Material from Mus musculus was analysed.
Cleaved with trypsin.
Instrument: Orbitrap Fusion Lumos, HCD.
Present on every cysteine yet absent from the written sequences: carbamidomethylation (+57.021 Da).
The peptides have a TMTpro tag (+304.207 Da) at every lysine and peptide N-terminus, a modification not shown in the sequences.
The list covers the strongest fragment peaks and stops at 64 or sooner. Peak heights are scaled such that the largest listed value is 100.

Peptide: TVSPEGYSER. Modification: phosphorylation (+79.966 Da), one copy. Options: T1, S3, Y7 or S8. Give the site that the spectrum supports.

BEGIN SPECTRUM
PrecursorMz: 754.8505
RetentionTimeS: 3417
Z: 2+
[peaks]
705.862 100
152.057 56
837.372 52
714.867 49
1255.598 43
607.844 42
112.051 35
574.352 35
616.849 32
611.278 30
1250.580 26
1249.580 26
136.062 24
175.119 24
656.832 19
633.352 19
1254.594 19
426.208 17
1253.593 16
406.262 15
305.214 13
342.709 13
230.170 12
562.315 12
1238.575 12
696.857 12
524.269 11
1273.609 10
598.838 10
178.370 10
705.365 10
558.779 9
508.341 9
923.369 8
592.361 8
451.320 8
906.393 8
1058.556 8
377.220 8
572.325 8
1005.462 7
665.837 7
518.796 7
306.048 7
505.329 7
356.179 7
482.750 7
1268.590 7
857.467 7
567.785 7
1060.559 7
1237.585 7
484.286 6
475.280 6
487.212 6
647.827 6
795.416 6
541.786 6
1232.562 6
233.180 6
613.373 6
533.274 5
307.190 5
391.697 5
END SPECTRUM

A fit to b1 at 406.262 and b2 at 505.329 is obtained with S3 and not with T1. Looking at y5 at 611.278 and y7 at 837.372, the match is with S3, not with Y7. Localization to S3 is in line with y5 at 611.278 and y7 at 837.372; localization to S8 is not. The modified residue is S3: TVS(ph)PEGYSER.

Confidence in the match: 99%
Annotated peaks: 705.862 = precursor-H3PO4++; 837.372 = y7; 574.352 = b3-H3PO4; 611.278 = y5; 175.119 = y1; 406.262 = b1; 305.214 = intact tag; 906.393 = y8-H3PO4; 1005.462 = y9-H3PO4; 505.329 = b2; 857.467 = b6-H3PO4